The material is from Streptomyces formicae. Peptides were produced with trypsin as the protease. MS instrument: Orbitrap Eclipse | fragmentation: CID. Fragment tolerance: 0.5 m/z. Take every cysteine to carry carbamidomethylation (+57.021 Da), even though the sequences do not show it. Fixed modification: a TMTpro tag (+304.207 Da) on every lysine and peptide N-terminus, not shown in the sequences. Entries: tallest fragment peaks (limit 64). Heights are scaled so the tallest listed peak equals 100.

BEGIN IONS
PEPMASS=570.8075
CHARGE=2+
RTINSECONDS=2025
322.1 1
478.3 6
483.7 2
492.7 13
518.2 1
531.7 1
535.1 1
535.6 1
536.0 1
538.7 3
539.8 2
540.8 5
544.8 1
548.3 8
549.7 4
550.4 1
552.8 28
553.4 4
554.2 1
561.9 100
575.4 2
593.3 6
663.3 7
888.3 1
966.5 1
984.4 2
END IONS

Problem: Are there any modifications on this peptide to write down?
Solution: No, none.

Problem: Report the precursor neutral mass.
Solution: A neutral mass of 1139.600 Da follows from (m/z − 1.00728) × 2.

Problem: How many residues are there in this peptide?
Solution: 7 residues long.

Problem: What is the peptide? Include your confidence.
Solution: GADDRFR (0.99)

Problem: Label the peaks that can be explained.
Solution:
- y2, 322.1
- y3, 478.3
- y4, 593.3
- b3, 548.3
- b4, 663.3
- b6, 966.5
- b6++, 483.7
- precursor-H2O++, 561.9